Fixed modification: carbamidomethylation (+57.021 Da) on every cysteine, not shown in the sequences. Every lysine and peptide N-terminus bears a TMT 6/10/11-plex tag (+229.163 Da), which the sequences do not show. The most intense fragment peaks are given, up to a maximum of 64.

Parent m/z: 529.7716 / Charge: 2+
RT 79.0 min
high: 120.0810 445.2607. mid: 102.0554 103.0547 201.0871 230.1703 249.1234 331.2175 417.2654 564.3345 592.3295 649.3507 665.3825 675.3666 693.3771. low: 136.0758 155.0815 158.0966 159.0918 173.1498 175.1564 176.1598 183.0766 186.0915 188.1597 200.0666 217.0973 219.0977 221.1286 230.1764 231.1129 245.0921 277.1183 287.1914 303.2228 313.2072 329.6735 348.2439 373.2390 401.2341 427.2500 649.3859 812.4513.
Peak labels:
219.0977  y2+
331.2175  b1+
445.2607  b2+
592.3295  b3+
693.3771  b4+
201.0871  y2-H2O+
427.2500  b2-H2O+
675.3666  b4-H2O+
303.2228  a1+
417.2654  a2+
564.3345  a3+
665.3825  a4+
221.1286  FT-CO internal
231.1129  FT-H2O internal
249.1234  FT internal
277.1183  FE internal
102.0554  immonium E
120.0810  immonium F
230.1703  tag ion
Candidate: TNFTFEA
ID confidence: 90%
Close rivals: none
Modified residues: only the fixed ones
Mass error: +0.3 ppm
Order not shown by the fragments: E6-A7

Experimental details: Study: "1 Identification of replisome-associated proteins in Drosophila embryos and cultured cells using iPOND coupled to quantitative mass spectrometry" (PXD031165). Source species: Drosophila melanogaster. enzyme=trypsin. Fragmentation used: HCD.